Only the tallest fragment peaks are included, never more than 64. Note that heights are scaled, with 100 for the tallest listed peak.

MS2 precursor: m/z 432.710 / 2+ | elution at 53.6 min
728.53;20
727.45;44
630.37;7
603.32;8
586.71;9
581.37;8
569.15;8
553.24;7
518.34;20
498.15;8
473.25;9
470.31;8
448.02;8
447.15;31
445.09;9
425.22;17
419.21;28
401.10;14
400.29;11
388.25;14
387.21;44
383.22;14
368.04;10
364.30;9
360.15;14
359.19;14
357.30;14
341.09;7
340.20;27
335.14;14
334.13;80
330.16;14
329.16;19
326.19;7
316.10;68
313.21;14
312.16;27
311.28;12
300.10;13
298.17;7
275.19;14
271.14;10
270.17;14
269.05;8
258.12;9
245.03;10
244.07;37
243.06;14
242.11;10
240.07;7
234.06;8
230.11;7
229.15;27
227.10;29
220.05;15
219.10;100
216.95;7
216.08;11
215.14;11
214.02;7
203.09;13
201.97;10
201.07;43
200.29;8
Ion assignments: 219.10 = b2 or y2 | 334.13 = b3 | 316.10 = b3-H2O | 201.07 = b2-H2O | 447.15 = b4 | 518.34 = b5 | 329.16 = y3-H2O | 448.02 = b4 isotope
Sequence: MSDLAQSL
Probability correct: 90%
Mods: none
Matched intensity: 32%
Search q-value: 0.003
Specificity: one end was not made by the enzyme
Residues the ladder does not order: M1-D3, Q6-L8

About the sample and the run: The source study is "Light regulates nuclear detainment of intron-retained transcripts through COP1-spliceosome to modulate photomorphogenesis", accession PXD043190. Source organism: Arabidopsis thaliana. Peptides were generated by digestion with trypsin. Acquired on Orbitrap Fusion with HCD. The fragment scans are low resolution (about ±0.5 m/z).